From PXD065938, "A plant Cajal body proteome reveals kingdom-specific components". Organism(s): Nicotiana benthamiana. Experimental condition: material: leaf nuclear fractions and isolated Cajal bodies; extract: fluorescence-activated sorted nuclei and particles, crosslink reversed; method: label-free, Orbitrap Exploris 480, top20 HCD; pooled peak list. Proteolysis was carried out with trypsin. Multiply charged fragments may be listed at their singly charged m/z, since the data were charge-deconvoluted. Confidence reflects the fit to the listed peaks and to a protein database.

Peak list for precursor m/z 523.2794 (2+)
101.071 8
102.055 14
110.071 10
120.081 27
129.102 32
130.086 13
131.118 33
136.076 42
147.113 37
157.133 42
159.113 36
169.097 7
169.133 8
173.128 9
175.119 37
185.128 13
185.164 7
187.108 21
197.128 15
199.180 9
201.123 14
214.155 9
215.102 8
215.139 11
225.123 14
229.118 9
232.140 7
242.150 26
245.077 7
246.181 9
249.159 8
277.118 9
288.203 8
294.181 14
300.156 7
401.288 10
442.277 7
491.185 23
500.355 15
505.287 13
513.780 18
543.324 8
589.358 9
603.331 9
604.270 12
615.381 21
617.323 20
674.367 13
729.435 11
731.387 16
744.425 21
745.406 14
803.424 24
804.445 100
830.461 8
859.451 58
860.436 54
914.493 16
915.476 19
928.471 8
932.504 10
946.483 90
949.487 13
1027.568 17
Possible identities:
#1 VSDEDVLLR (prob. 99%)
Elemental formula: C44H76N12O17
Calculated monoisotopic mass: 1044.5451 Da
Precursor mass error: -0.9 ppm
Bonds covered: 8 of 8
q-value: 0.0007
Measured neutral mass: 1044.544 Da
Fragment matches: 102.055 immonium E, 159.113 a(2), 169.097 b(2)-H2O, 175.119 y(1), 187.108 b(2), 288.203 y(2), 401.288 y(3), 500.355 y(4), 615.381 y(5), 744.425 y(6), 859.451 y(7), 928.471 y(8)-H2O, 946.483 y(8)